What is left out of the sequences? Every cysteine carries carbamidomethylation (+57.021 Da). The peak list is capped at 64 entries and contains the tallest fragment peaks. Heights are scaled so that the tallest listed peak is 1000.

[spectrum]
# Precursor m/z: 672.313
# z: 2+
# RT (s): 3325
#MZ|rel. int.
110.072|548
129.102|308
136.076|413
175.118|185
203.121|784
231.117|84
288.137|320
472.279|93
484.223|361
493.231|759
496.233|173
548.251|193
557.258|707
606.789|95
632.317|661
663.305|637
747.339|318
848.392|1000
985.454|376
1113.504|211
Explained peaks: y1+ at 175.118; y5+ at 632.317; y6+ at 747.339; y7+ at 848.392; y8+ at 985.454; y8++ at 493.231; y10+ at 1113.504; y10++ at 557.258; y11++ at 606.789; b2+ at 231.117; b3+ at 288.137; b5+ at 496.233; y8-H2O++ at 484.223; y10-H2O++ at 548.251; a2+ at 203.121; precursor-H2O++ at 663.305; immonium H at 110.072
First choice: MVGAHTDSPCLR
How sure: secure, 99%
Monoisotopic mass: 1342.6122 Da
Species: Pseudomonas putida
Precursor neutral mass: 1342.611 Da

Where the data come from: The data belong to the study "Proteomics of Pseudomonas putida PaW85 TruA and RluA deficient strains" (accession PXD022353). Sample organism: Pseudomonas putida KT2440. Sample details: strain: PaW85 (KT2440 isogenic); material: whole cells; genotype: truA deletion; medium: M9 glucose + casamino acids; time: mid-log phase. The peptides result from digestion with trypsin. The mass spectrometer was LTQ Orbitrap XL.